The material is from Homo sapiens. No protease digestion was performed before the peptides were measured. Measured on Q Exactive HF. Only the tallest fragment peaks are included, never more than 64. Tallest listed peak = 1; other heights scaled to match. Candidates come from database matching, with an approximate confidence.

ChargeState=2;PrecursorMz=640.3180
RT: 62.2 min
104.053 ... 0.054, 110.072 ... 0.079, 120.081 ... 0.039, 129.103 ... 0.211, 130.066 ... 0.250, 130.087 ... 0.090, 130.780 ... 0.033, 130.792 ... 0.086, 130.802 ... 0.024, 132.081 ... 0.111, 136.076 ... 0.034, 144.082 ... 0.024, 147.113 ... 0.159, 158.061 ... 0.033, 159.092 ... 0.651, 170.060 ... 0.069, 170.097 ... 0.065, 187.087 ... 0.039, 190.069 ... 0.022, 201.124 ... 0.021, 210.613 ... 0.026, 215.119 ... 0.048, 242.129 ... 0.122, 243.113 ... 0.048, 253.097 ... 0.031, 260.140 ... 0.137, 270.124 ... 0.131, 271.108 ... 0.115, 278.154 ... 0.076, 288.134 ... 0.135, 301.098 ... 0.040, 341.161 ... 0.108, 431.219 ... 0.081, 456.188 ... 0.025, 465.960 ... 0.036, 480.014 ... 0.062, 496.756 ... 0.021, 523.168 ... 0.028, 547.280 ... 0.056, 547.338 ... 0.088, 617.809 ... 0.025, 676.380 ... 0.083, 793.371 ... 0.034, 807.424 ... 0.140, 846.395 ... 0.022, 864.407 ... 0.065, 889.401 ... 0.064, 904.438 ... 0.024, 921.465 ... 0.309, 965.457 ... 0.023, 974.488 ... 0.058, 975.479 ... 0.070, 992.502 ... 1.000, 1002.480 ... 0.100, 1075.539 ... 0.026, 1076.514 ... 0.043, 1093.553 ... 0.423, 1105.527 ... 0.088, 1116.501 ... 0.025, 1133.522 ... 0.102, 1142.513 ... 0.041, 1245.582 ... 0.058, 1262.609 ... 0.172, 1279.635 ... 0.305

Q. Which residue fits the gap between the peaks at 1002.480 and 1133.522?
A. With a residue mass of 131.040, methionine (M) matches the gap of 131.042.

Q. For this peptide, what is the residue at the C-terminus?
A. Lysine, written K.

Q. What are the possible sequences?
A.
- WTANMERIMK (confidence 0.99)

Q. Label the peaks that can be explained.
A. y1 = 147.113, y2 = 278.154, y4 = 547.338, y5 = 676.380, y6 = 807.424, y7 = 921.465, y8 = 992.502, y8++ = 496.756, y9 = 1093.553, y9++ = 547.280, b2 = 288.134, b7 = 889.401, b8 = 1002.480, b9 = 1133.522, y1-H2O = 129.103, y1-NH3 = 130.087, y7-NH3 = 904.438, y8-H2O = 974.488, y8-NH3 = 975.479, y9-H2O = 1075.539, y9-NH3 = 1076.514, b2-H2O = 270.124, b3-H2O = 341.161, b4-NH3 = 456.188, b9-NH3 = 1116.501, a2 = 260.140, a9 = 1105.527, prec = 1279.635, Imm-M = 104.053, Imm-W = 159.092

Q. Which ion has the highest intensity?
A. m/z 992.502: y8, the last 8 residues (ANMERIMK), charge 1+.

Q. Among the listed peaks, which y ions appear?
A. y1, y2, y4, y5, y6, y7, y8 and y9.

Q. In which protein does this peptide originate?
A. Putative heat shock protein HSP 90-alpha A4 (HSP90AA4P, Q58FG1), residues 294 to 303; number of other genes with the same peptide: 2.

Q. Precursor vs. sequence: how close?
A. Theoretical m/z 640.3179; mass error +0.1 ppm.